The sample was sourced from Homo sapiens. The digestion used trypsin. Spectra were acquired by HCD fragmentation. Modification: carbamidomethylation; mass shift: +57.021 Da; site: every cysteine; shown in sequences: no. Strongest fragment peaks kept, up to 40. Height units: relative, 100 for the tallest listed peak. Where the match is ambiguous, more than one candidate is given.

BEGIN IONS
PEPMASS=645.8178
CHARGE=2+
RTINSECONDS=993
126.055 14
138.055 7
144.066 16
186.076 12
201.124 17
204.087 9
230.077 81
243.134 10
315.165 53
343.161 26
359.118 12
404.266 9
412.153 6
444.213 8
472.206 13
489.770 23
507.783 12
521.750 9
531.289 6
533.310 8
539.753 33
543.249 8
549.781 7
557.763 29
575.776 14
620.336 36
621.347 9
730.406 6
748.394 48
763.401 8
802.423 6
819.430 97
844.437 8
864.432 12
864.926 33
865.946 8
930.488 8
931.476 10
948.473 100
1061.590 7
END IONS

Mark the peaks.
  230.077 b3
  243.134 internal-IE
  315.165 a4
  343.161 b4
  404.266 y3
  472.206 b5
  531.289 y9(2+)
  533.310 y4
  543.249 b6
  620.336 y5
  748.394 y6
  819.430 y7
  948.473 y8

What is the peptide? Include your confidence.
{"GGDIEAQSERTK": 0.99}